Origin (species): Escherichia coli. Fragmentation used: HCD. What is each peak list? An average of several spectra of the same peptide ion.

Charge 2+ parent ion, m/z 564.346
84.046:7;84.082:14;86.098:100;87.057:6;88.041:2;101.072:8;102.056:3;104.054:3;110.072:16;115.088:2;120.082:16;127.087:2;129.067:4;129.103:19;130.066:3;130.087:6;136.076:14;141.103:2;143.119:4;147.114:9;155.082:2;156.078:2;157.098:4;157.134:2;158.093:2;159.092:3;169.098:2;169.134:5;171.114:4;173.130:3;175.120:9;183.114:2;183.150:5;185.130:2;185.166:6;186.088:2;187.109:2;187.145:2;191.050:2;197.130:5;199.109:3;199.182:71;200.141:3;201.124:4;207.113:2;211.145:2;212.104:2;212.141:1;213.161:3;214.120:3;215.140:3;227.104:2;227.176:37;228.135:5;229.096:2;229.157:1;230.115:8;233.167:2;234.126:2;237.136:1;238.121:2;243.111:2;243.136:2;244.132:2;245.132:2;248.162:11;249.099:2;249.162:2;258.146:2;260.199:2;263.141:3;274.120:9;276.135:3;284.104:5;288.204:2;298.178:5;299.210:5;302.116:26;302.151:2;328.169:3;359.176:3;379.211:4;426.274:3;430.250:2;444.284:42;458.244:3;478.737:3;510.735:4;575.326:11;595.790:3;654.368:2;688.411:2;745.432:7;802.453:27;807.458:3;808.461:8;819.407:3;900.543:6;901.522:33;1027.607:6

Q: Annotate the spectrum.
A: 147.114 -> y1, 248.162 -> y2, 444.284 -> y4, 575.326 -> y5, 688.411 -> y6, 745.432 -> y7, 802.453 -> y8, 901.522 -> y9, 227.176 -> b2, 129.103 -> y1-H2O, 130.087 -> y1-NH3, 426.274 -> y4-H2O, 199.182 -> a2, 143.119 -> internal GI-CO, 157.098 -> internal VG, 169.134 -> internal PV-CO, 171.114 -> internal GI, 173.130 -> internal VT-CO, 183.114 -> internal VT-H2O, 185.166 -> internal IV-CO, 197.130 -> internal PV, 201.124 -> internal VT, 213.161 -> internal IV, 214.120 -> internal VGG, 228.135 -> internal GGI, 245.132 -> internal IM, 298.178 -> internal PVT, 302.151 -> internal GIM, 328.169 -> internal MPV, 359.176 -> internal GGIM, 84.082 -> immonium K-NH3, 86.098 -> immonium L/I, 104.054 -> immonium M, 249.162 -> y2+i

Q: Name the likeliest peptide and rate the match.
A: IIVGGIMPVTK
ID confidence: 0.99
Could also be: nothing close